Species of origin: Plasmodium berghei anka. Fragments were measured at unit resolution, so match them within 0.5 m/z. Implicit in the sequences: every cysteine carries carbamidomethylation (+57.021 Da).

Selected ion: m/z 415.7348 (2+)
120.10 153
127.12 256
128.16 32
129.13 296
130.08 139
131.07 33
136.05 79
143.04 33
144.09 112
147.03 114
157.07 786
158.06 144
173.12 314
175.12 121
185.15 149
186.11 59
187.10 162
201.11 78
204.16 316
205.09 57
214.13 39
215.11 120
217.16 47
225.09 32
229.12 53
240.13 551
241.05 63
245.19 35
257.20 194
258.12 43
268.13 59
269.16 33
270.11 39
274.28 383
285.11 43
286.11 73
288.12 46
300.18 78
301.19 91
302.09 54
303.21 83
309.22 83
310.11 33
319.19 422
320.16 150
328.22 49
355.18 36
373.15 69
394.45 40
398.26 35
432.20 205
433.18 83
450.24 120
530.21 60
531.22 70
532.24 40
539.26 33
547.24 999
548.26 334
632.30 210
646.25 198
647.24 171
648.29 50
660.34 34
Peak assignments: 129.13 = y(1)-H2O, 147.03 = y(1), 157.07 = a(2), 185.15 = b(2), 187.10 = y(2)-NH3, 204.16 = y(2), 300.18 = b(3), 301.19 = y(3)-H2O, 319.19 = y(3), 432.20 = y(4), 433.18 = y(4) isotope, 531.22 = y(5), 646.25 = y(6)
Possible peptides: {"AIDVLN[Deamidated]GK": "99%"}
Mods: deamidation on N6
Elemental formula: C36H63N9O13
Theoretical neutral mass: 829.4545 Da
Explained intensity: 33%
Cleavages seen: 6 of 7
Precursor neutral mass: 829.455 Da
Order not shown by the fragments: A1-I2